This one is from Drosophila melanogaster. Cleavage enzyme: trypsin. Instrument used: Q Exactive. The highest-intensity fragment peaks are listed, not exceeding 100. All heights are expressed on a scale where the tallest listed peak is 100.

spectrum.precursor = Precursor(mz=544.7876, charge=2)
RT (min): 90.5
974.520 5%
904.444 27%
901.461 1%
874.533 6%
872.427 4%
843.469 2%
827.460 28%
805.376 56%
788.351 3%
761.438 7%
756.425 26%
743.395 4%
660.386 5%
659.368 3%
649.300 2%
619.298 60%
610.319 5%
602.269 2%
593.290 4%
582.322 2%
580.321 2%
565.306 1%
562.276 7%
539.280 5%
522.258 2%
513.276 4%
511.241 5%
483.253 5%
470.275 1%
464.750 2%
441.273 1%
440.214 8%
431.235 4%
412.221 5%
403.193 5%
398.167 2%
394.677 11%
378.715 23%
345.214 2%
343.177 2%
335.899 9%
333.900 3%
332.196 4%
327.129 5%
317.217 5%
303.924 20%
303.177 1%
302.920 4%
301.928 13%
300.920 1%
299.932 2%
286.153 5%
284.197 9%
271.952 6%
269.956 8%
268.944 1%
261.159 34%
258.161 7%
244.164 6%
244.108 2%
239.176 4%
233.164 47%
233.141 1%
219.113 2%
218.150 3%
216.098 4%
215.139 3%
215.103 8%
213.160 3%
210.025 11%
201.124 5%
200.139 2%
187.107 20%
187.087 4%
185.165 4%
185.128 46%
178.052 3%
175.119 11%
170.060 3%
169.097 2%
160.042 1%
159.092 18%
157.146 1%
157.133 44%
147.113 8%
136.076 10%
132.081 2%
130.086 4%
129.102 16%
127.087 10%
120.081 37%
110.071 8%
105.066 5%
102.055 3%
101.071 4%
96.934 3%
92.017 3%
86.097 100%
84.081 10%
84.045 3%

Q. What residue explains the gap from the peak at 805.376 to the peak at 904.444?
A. Gap: 99.068 | Match: valine (V) | Residue mass: 99.068

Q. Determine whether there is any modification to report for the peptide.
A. No, none.

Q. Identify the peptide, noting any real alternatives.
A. AIVWGMQQR
Confidence: 99%
Runners-up: n/a

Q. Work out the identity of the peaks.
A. {"y1": 175.119, "y2": 303.177, "y3": 431.235, "y4": 562.276, "y5": 619.298, "y6": 805.376, "y6++": 403.193, "y7": 904.444, "b2": 185.128, "b3": 284.197, "b4": 470.275, "y2-NH3": 286.153, "y5-NH3": 602.269, "y6-NH3": 788.351, "y6-NH3++": 394.677, "a2": 157.133, "internal IV-CO": 185.165, "internal IV": 213.160, "internal WG": 244.108, "internal VWG": 343.177, "Imm-Q-NH3": 84.045, "Imm-L/I": 86.097, "Imm-Q": 101.071, "Imm-W": 159.092}
Probably co-isolated: IFAPDNIVAK [z=2] - y1 147.113, y2 218.150, b2 261.159, y3 317.217, b3 332.196, y6 659.368, y7 756.425, y8 827.460